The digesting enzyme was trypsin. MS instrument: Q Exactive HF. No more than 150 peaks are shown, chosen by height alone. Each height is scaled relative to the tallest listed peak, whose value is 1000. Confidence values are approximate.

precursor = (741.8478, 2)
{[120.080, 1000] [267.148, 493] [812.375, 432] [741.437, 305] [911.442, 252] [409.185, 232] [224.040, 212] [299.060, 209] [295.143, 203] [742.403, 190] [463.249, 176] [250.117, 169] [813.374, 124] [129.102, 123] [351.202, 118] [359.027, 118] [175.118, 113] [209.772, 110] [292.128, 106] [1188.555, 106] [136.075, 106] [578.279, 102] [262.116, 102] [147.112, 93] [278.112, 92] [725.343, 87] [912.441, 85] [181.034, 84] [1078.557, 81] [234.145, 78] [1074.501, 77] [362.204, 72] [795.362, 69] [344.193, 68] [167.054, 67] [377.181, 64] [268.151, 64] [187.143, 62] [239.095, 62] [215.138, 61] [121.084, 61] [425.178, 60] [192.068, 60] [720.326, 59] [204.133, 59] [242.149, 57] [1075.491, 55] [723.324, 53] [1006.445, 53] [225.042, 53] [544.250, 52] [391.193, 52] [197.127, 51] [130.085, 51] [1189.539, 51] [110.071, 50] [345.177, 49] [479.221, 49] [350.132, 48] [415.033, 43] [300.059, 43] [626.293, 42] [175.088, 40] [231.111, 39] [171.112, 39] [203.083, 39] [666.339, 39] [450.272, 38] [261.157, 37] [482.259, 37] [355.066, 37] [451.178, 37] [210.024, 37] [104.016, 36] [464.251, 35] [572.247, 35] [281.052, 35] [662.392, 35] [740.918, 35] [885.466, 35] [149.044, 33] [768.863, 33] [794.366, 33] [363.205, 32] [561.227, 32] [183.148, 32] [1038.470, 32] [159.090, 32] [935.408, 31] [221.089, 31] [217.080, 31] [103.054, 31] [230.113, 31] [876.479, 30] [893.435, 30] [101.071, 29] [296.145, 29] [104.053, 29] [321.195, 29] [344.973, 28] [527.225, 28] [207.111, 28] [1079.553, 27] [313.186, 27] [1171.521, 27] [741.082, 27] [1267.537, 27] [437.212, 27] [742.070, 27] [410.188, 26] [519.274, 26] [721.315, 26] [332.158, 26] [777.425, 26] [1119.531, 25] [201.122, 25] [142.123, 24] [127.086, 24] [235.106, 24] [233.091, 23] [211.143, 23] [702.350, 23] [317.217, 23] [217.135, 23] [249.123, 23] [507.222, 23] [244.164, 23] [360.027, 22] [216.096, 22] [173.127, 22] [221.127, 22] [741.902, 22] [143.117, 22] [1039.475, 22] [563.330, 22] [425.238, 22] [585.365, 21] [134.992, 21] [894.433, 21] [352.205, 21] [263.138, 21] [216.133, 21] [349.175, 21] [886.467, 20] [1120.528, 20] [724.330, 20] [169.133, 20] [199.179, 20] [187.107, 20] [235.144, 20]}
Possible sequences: {"FFNYVSFDTQSK": 0.99}
Monoisotopic mass: 1481.6827 Da; Intensity explained: 53%; Cleavages seen: 10 of 11; Neutral mass: 1481.681 Da; Residues the ladder does not order: none
Fragment assignments:
ion	m/z
immonium Q	101.071
immonium F	120.080
immonium F 13C	121.084
y1-H2O	129.102
y1-NH3	130.085
immonium Y	136.075
y1	147.112
int(VS)	187.107
int(SF-CO)	207.111
int(QS)	216.096
y2-H2O	216.133
int(DT)	217.080
int(TQ)	230.113
y2	234.145
int(SF)	235.106
int(YV-CO)	235.144
int(NY-CO)	250.117
int(FN)	262.116
int(YV)	263.138
a2	267.148
a2 13C	268.151
int(NY)	278.112
b2	295.143
b2 13C	296.145
y3-H2O	344.193
y3-NH3	345.177
int(SFD)	350.132
y3	362.204
y3 13C	363.205
int(NYV)	377.181
b3	409.185
b3 13C	410.188
int(FNY)	425.178
int(SFDT)	451.178
y4	463.249
y4 13C	464.251
a4	544.250
b4	572.247
y5	578.279
y6	725.343
y7-H2O	794.366
y7	812.375
y7 13C	813.374
y8-H2O	893.435
y8-H2O 13C	894.433
y8	911.442
y8 13C	912.441
y9	1074.501
y10-NH3	1171.521
y10	1188.555